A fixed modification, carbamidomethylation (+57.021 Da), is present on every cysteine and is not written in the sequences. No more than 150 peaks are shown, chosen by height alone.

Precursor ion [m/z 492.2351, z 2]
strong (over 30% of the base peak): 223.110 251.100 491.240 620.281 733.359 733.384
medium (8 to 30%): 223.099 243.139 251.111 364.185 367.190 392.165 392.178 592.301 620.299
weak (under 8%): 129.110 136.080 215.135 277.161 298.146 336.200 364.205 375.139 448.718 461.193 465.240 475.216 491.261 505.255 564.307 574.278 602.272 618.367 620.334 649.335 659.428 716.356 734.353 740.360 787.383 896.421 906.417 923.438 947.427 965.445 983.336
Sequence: SYLDACVR (prob. 95%)
Theoretical neutral mass: 982.4542 Da | Mass error: +1.5 ppm | Explained intensity: 58% | Backbone bonds with an ion: 4 of 7 | Protein: Topoisomerase (DNA) II binding protein 1 (D915_002379, A0A4E0RG49) | Protein positions: 1335-1342 | Measured neutral mass: 982.456 Da
Labelled peaks:
* 505.255 = y4
* 620.281 = y5
* 733.359 = y6
* 367.190 = y6^2
* 896.421 = y7
* 448.718 = y7^2
* 251.100 = b2
* 364.185 = b3
* 602.272 = y5-18
* 461.193 = b4-18
* 223.110 = a2
* 392.178 = YLD internal

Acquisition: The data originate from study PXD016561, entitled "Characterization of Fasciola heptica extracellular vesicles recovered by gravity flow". Species sampled: Fasciola hepatica. Recorded for this sample: material: extracellular vesicles from excretory-secretory products; time: adult stage, 5 h culture; extract: gravity flow dialysis isolation. For digestion, trypsin was used.